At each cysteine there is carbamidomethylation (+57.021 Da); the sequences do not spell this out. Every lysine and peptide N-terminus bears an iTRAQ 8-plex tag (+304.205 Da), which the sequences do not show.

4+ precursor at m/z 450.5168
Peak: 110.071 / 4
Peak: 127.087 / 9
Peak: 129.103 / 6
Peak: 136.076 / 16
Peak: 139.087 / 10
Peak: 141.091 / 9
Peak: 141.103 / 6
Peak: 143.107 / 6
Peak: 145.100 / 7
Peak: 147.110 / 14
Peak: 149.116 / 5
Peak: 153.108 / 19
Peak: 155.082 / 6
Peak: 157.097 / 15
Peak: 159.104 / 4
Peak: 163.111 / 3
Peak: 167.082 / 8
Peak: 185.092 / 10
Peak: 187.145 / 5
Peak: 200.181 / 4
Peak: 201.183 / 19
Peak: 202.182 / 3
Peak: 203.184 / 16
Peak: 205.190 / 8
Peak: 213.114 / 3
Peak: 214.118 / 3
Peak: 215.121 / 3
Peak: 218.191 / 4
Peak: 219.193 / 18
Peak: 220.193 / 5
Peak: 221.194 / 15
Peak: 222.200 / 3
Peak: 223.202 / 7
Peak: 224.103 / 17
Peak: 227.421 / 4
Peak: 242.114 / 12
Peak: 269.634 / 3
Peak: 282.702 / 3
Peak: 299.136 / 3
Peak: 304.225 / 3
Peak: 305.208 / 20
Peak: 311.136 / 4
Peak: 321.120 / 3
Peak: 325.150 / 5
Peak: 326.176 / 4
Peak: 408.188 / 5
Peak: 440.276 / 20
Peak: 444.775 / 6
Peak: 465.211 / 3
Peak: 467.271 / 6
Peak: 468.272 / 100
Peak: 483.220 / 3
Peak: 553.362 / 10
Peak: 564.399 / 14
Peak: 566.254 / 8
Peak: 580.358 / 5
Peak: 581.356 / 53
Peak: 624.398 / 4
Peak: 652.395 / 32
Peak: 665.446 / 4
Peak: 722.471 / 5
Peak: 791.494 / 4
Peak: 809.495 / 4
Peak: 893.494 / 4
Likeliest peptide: YLAPSGPSGTLK
Probability: 99%
PTMs: only the fixed ones
Calculated monoisotopic mass: 1798.0450 Da
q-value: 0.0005
Residues the ladder does not order: P4-G6, L11-K12
Peaks accounted for: GP-CO internal (127.087), imm(Y) (136.076), GP internal (155.082), PS-CO internal (157.097), PS-H2O internal (167.082), PS internal (185.092), PSG-H2O internal (224.103), PSG internal (242.114), y2++ (282.702), intact tag (305.208), a1 (440.276), y6-H2O++ (444.775), b1 (468.272), PSGPSG internal (483.220), a2 (553.362), y2 (564.399), b2 (581.356), a3 (624.398), b3 (652.395), y3 (665.446), y4 (722.471), y5-H2O (791.494), y5 (809.495), b6 (893.494)

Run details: This one is from Capra hircus. Sample details: strain: Anhui white goat; material: ovary; itraq mix: prepubertal and pubertal ovaries. Protein digestion was performed with trypsin. Measurements were performed with Q Exactive HF as the instrument.